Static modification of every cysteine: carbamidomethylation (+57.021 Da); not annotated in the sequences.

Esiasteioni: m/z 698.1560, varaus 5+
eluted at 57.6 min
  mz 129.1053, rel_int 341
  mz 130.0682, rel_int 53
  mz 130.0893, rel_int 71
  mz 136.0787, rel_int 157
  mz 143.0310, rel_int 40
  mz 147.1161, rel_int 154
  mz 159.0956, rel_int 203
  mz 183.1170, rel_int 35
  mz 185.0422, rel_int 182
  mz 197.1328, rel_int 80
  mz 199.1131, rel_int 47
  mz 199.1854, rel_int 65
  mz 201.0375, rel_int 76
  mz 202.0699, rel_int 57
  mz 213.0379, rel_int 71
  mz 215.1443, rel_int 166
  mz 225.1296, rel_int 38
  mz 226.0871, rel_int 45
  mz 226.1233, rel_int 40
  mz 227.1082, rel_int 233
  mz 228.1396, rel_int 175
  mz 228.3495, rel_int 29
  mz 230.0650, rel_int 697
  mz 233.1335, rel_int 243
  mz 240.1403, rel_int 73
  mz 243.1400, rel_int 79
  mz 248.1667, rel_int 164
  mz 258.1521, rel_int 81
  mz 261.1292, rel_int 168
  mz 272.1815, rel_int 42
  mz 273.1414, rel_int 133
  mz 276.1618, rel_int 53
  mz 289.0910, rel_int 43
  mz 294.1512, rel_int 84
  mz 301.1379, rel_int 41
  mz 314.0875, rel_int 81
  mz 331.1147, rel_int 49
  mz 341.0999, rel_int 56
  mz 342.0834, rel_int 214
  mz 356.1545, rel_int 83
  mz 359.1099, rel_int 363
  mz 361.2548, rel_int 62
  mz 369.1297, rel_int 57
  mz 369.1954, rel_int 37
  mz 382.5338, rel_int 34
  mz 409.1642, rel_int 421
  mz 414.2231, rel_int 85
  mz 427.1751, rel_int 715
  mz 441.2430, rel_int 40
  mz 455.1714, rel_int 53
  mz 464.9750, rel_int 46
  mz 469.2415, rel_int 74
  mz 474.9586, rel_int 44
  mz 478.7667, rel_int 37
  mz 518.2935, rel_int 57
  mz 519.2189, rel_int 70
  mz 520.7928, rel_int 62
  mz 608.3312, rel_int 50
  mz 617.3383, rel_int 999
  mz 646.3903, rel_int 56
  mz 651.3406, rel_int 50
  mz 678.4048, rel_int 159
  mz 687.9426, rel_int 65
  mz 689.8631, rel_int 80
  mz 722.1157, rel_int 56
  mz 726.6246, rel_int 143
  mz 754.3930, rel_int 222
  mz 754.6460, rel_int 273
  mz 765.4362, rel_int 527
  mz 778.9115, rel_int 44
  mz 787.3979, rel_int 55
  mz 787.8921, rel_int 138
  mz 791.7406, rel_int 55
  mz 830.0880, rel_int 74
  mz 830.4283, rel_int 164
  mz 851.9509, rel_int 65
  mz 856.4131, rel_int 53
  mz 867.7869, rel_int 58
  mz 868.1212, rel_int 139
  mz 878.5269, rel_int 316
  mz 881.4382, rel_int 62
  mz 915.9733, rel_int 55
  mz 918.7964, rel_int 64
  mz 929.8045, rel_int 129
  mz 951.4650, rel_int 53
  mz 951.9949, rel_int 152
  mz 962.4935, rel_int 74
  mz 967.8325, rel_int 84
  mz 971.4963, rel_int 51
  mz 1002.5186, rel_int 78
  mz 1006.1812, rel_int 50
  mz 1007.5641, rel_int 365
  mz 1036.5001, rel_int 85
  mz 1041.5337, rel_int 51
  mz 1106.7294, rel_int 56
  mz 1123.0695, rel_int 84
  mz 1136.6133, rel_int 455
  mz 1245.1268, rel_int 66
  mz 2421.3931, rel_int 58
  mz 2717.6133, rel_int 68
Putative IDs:
1) (+43.01)-NEGGKPKVLVSYKGEN(+0.98)KAFYPEEISSMVLTK (35%)
2) (+43.01)-NEGGKPKVLVSYKGENKAFYPEEISSMVLTK selected as M+1 (20%)
3) NLPIMSTASVEIDDALYSRQRYVLGDTAMQK selected as M+1 (10%)
4) (+43.01)-N(+0.98)EGGKPKVLVSYKGENKAFYPEEISSMVLTK (5%)
Measured neutral mass: 3485.744 Da
Labelled peaks, assuming the first:
- 1007.5641: y9
- 754.3930: b7
- 689.8631: y12-H2O 2+

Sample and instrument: Source organism: Homo sapiens. Ion dissociation was performed by HCD.